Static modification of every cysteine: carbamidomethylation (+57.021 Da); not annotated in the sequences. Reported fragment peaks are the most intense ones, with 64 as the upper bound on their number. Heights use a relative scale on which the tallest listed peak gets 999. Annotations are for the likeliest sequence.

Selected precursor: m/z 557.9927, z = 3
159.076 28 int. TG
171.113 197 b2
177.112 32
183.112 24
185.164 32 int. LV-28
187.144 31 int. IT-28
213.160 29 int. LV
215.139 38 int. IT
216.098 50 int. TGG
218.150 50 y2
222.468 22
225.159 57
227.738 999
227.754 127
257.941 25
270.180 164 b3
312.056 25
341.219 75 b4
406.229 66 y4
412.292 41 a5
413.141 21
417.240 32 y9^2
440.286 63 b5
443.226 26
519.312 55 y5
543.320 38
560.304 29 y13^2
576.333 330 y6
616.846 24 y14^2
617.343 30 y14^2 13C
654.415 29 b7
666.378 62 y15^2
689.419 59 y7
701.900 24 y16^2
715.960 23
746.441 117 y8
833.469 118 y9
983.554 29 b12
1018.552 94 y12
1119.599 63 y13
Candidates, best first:
1. GLVAVITGGASGLGLSTAK, confident
Chemical formula: C73H130N20O24 | Precursor mass error: -0.2 ppm | Share of listed intensity explained: 58% | Bonds covered: 13 of 18 | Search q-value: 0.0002 | Observed mass: 1670.956 Da | Stretches of unproven order: G1-L2, G8-A10, S16-T17, A18-K19

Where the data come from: Cleavage enzyme: trypsin. Method used for fragmentation: HCD.